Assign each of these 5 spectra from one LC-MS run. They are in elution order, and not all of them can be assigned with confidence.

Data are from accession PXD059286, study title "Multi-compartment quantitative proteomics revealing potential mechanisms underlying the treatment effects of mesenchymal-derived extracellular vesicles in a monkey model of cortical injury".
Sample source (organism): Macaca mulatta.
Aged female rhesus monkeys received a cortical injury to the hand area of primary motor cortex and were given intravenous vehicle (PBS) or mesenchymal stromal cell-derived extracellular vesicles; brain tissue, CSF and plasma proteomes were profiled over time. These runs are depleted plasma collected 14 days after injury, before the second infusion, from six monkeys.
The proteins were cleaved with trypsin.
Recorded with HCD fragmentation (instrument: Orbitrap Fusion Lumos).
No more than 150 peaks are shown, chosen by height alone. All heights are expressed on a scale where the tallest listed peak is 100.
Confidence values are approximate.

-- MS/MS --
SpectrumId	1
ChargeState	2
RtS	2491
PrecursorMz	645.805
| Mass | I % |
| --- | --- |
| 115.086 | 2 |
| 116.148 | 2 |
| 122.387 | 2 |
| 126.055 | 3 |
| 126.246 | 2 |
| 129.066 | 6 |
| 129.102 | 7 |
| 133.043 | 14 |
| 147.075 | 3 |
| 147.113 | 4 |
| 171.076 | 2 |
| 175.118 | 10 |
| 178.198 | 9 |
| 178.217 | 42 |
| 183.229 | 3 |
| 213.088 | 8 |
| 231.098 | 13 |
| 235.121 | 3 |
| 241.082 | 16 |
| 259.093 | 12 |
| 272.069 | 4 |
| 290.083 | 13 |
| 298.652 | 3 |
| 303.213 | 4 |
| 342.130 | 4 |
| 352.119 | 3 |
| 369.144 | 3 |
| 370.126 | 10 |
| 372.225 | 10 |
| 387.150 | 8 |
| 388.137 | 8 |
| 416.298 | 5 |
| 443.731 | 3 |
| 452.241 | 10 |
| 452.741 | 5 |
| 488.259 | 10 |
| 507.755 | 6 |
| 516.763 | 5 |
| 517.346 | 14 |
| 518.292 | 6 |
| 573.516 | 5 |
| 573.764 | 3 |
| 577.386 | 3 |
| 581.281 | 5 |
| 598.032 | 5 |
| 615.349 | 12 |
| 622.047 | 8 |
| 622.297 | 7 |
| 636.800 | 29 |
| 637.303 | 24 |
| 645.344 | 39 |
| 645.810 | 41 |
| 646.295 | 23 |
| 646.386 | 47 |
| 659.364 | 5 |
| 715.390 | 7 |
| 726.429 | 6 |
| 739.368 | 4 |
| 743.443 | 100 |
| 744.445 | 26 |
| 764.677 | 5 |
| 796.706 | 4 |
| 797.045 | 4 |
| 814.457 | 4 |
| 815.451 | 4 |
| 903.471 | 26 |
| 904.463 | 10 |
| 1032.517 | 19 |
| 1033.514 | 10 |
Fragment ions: y1-H2O 129.102, imm C(cam) 133.043, y1 147.113, a2 231.098, b2-H2O 241.082, b2 259.093, internal EC(+57.02)-H2O 272.069, internal EC(+57.02) 290.083, y2 303.213, b3-H2O 370.126, y6^2+ 372.225, b3 388.137, y3 416.298, y7-NH3^2+ 443.731, y7^2+ 452.241, y7^2+ isotope 452.741, y8-H2O^2+ 507.755, y8^2+ 516.763, y4 517.346, y9^2+ 581.281, precursor-H2O^2+ 636.800, precursor-H2O^2+ isotope 637.303, y6 743.443, y6 isotope 744.445, y7 903.471, y8 1032.517, y8 isotope 1033.514
Sequence: EEEC(+57.02)PETLRK (confidence 99%)
Calculated monoisotopic mass: 1289.5922 Da | Precursor neutral mass: 1289.595 Da | Order taken from the database: P5-E6

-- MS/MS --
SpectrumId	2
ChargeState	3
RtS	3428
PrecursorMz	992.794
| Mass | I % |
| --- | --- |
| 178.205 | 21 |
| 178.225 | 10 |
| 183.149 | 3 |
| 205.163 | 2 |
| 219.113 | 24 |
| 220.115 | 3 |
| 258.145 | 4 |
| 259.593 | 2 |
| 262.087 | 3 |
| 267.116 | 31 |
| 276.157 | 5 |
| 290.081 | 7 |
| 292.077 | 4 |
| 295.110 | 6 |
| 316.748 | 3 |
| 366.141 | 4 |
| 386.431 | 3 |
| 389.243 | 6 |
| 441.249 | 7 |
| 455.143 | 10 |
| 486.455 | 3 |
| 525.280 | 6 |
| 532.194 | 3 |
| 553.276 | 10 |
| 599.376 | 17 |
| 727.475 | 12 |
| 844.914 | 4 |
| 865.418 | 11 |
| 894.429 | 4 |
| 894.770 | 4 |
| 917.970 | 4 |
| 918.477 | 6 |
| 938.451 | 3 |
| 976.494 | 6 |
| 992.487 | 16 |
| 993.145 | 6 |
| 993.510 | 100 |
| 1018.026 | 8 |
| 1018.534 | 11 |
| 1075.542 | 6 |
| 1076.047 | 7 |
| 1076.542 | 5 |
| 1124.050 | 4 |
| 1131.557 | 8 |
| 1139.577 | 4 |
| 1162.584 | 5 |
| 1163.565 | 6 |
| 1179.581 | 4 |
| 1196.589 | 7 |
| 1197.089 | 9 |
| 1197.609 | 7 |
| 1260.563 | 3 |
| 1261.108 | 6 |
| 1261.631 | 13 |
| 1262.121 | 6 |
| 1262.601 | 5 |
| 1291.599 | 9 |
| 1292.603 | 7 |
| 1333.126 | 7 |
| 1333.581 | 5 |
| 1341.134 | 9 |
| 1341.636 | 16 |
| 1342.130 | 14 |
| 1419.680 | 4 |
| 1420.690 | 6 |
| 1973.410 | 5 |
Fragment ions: y2-H2O 258.145, a2 267.116, y2 276.157, b2 295.110, y3 389.243, b3 455.143, y5 599.376, y6 727.475, y15^2+ 917.970, y15^2+ isotope 918.477, y17^2+ 1018.026, y17^2+ isotope 1018.534, y18^2+ 1075.542, y18^2+ isotope 1076.047, y18^2+ 2nd isotope 1076.542, y19^2+ 1139.577, y20^2+ 1196.589, y20^2+ isotope 1197.089, y21^2+ 1261.108, y10 1291.599, y10 isotope 1292.603, y22^2+ 1341.134, y22^2+ isotope 1341.636, y22^2+ 2nd isotope 1342.130, y11 1419.680, y11 isotope 1420.690
Sequence: YMC(+57.02)ENQDSISSKLKEC(+57.02)C(+57.02)DKPLLEK as its M+1 isotope (confidence 99%)
Calculated monoisotopic mass: 2974.3545 Da | Precursor neutral mass: 2975.360 Da (M+1 peak) | Order taken from the database: Y1-M2, S8-I9, S10-L13, E15-D18, P20-L21, E23-K24

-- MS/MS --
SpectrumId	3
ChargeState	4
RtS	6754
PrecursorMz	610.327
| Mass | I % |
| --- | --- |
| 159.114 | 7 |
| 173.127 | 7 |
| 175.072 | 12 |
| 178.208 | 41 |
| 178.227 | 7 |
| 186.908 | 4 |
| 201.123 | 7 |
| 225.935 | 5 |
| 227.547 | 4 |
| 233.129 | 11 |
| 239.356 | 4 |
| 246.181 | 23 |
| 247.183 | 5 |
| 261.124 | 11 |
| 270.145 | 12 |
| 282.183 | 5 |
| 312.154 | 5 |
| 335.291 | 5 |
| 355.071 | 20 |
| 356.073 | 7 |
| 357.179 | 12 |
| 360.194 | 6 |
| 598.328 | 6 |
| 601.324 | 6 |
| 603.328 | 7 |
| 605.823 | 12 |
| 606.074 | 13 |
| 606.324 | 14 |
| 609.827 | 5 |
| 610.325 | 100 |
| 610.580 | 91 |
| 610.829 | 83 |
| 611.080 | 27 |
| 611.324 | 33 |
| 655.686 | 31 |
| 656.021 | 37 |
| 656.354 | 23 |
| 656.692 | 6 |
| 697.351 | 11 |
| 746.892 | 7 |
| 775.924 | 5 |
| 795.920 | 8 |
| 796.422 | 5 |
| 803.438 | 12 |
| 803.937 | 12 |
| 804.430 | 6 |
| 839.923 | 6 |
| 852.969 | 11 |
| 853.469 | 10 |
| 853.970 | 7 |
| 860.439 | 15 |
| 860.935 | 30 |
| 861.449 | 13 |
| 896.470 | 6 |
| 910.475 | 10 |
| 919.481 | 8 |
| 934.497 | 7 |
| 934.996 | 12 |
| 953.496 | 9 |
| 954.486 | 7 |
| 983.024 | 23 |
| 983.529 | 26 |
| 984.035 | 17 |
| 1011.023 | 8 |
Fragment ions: b2 175.072, y2 246.181, y2 isotope 247.183, b3-H2O 270.145, b4-H2O 357.179, internal VPY 360.194, precursor-H2O^4+ 605.823, precursor-NH3^4+ 606.074, precursor-NH3^4+ isotope 606.324, precursor^4+ 610.325, precursor^4+ isotope 610.580, precursor^4+ 2nd isotope 610.829, precursor^4+ 3rd isotope 611.080, y17^3+ 655.686, y17^3+ isotope 656.021, y17^3+ 2nd isotope 656.354, y17^3+ 3rd isotope 656.692, y12^2+ 697.351, y13^2+ 746.892, y14^2+ 803.438, y14^2+ isotope 803.937, y15^2+ 852.969, y15^2+ isotope 853.469, y15^2+ 2nd isotope 853.970, y16^2+ 934.497, y16^2+ isotope 934.996, y17^2+ 983.024, y17^2+ isotope 983.529, y17^2+ 2nd isotope 984.035
Sequence: SSLSVPYVIVPLKTGQQEVEVK with a calcium ion in place of two protons (+37.947 Da) (unlocalised) (confidence 40%)
Precursor neutral mass: 2437.279 Da

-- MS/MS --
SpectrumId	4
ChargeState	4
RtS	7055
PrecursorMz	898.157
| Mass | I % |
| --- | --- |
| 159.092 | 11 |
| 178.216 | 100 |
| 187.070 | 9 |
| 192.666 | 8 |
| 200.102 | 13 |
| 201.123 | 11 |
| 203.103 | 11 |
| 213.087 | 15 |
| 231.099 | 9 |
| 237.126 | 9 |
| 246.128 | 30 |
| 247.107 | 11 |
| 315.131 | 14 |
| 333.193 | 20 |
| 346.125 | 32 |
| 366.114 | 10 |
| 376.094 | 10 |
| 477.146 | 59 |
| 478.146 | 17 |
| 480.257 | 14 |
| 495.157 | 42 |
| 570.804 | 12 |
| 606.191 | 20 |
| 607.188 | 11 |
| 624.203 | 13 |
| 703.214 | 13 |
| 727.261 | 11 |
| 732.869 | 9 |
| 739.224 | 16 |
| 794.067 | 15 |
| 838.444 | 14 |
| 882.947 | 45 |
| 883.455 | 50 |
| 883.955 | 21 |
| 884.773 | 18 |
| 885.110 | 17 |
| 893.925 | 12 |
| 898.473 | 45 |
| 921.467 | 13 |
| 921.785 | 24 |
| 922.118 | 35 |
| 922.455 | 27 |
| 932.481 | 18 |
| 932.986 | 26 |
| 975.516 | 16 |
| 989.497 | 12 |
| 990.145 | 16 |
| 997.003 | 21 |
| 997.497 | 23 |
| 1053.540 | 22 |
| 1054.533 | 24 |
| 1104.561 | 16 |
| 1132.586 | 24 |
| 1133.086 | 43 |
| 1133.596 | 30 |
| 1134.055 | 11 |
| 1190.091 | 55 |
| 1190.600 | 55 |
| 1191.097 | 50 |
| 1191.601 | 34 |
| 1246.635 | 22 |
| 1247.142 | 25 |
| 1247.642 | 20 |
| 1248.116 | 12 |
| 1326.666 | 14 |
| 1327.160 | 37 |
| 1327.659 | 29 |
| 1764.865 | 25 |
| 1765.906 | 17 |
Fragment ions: imm W 159.092, internal DA 187.070, internal AQ 200.102, internal SL 201.123, internal TE-CO 203.103, internal TE-H2O 213.087, internal TE 231.099, internal DAQ 315.131, y2 333.193, internal TED 346.125, a3 366.114, b3-H2O 376.094, b4-H2O 477.146, b4-H2O isotope 478.146, y3 480.257, b4 495.157, b5-H2O 606.191, b5 624.203, b6 739.224, y7 838.444, y14^2+ 882.947, y14^2+ isotope 883.455, y14^2+ 2nd isotope 883.955, y22^3+ 884.773, y22^3+ isotope 885.110, y15^2+ 932.481, y15^2+ isotope 932.986, y8 975.516, y25^3+ 989.497, y16^2+ 997.003, y16^2+ isotope 997.497, y17^2+ 1053.540, y9 1104.561, y19^2+ 1132.586, y19^2+ isotope 1133.086, y19^2+ 2nd isotope 1133.596, y20^2+ 1190.091, y20^2+ isotope 1190.600, y20^2+ 2nd isotope 1191.097, y20^2+ 3rd isotope 1191.601, y21^2+ 1246.635, y21^2+ isotope 1247.142, y21^2+ 2nd isotope 1247.642, y22^2+ 1326.666, y22^2+ isotope 1327.160, y22^2+ 2nd isotope 1327.659, y14 1764.865
Sequence: C(+39.99)SYTEDAQC(+57.02)IDGTIEVPKC(+57.02)FKEHSSLAFWK (confidence 70%)
Precursor neutral mass: 3588.599 Da

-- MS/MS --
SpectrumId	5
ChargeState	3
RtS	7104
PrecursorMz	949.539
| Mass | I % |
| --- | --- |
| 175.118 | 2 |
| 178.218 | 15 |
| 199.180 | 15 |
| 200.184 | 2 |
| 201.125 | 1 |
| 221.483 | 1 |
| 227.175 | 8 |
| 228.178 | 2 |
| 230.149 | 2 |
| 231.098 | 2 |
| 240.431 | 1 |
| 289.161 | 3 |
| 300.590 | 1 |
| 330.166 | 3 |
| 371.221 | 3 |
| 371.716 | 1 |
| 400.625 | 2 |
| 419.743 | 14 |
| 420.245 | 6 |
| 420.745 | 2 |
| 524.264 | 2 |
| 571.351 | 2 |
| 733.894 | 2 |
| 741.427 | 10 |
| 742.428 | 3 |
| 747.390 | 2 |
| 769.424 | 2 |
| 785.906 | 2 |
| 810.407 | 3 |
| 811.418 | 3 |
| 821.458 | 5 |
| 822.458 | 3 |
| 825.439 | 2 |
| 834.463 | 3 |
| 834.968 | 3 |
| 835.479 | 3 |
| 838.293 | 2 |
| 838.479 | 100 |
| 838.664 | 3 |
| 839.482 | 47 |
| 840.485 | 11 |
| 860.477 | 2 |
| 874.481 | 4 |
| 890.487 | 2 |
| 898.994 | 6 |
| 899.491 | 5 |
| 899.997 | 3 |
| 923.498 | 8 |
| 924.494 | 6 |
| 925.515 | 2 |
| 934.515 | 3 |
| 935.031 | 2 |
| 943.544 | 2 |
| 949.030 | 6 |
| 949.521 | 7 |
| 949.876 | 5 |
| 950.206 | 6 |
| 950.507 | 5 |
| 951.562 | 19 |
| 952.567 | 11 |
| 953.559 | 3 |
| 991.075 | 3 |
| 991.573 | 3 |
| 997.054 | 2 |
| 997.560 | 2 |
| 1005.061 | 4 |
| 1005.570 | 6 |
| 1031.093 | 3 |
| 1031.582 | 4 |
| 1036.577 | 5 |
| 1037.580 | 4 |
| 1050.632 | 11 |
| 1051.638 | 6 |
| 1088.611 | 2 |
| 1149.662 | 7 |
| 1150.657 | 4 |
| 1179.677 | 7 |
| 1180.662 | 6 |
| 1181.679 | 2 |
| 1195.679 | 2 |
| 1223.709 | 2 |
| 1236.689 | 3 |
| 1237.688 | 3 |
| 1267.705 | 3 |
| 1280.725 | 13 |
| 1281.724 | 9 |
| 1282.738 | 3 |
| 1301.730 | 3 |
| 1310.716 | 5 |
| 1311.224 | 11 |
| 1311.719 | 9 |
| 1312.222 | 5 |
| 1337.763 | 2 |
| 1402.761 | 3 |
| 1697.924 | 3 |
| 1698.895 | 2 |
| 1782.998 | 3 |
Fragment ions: nothing assigned
Sequence: no reliable match
Precursor neutral mass: 2845.595 Da